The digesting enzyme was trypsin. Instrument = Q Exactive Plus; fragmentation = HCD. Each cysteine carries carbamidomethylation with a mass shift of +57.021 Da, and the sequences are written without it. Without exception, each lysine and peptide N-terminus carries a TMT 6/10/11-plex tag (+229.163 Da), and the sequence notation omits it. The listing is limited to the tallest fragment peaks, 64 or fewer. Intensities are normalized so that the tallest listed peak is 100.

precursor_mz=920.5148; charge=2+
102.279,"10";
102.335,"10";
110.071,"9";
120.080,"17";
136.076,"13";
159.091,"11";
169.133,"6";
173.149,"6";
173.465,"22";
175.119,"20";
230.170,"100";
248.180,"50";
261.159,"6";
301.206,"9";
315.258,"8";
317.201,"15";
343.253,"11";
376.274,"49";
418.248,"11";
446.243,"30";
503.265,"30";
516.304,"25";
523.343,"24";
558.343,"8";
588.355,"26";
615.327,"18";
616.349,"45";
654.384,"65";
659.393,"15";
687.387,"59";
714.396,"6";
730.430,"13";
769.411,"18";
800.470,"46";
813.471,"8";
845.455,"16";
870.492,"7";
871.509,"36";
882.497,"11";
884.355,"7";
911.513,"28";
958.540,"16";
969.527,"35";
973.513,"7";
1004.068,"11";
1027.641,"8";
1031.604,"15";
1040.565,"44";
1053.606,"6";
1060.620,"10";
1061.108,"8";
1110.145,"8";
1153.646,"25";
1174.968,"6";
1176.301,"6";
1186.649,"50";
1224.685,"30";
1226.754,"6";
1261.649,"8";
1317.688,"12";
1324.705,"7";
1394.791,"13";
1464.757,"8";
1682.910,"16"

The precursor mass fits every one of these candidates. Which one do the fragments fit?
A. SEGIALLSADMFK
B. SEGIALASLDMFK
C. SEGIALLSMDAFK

Answer: B
In terms of matched b and y ions, the counts are 17 for A, 21 for B and 14 for C.

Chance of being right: 0.99
Peak identities: {"F immonium": 120.080, "tag ion": 230.170, "b1": 317.201, "y1": 376.274, "a2": 418.248, "b2": 446.243, "b3": 503.265, "y2": 523.343, "a4": 588.355, "b4": 616.349, "y3": 654.384, "a5": 659.393, "b5": 687.387, "y4": 769.411, "b6": 800.470, "b7": 871.509, "y5": 882.497, "p-18^2": 911.513, "b8": 958.540, "y6": 969.527, "y7": 1040.565, "b9-18": 1053.606, "y8": 1153.646, "b10": 1186.649, "y9": 1224.685, "b11": 1317.688, "y11": 1394.791, "b12": 1464.757}